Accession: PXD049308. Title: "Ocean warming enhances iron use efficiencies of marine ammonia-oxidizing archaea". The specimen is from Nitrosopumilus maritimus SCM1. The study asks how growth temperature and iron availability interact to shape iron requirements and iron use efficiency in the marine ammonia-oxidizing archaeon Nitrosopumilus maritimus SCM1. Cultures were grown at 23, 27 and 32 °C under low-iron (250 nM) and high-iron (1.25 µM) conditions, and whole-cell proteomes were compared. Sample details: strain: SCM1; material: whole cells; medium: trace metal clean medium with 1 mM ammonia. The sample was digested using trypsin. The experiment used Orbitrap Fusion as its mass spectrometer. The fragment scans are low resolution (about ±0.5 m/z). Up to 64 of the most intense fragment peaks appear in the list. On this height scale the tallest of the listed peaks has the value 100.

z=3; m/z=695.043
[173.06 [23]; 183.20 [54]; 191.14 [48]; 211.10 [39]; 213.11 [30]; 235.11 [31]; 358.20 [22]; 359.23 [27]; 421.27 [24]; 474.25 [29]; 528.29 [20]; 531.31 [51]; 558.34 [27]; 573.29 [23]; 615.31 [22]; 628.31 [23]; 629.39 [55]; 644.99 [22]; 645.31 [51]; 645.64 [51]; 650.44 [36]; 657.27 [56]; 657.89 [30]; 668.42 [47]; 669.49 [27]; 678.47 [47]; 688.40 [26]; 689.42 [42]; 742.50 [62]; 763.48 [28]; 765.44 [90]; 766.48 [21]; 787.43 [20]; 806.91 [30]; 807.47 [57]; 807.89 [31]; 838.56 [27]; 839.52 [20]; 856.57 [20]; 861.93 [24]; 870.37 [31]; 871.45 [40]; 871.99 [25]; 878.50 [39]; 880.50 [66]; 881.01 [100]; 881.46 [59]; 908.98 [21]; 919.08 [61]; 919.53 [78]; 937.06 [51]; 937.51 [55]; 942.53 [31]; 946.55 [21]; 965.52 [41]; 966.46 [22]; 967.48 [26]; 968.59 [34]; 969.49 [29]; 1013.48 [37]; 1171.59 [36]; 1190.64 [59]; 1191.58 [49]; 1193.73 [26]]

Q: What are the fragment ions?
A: y3 +IAR (359.23), y6 +AAQ (629.39), y7 +L (742.50), y11 (1193.73), y16^2+ (806.91), y17^2+ +F (880.50), y18^2+ +I (937.06), b2 +LP (211.10), b6 (615.31), b18^2+ (919.53), y8-NH3 (838.56), a2 (183.20), y5 or b5 (558.34), y15^2+ or b15^2+ (763.48), p-H2O^3+ (689.42)

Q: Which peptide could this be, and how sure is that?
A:
1. LPIFSGSGMSHNLLAAQIAR: 0.99

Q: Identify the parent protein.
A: A-type ATP synthase subunit B (atpB, A9A2Q9), residues 151 to 170.

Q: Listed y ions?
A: y3, y6, y7, y11, y16, y17 and y18.

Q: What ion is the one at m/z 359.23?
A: The ion at m/z 359.23 is y3, corresponding to the last 3 residues (IAR), charge 1+.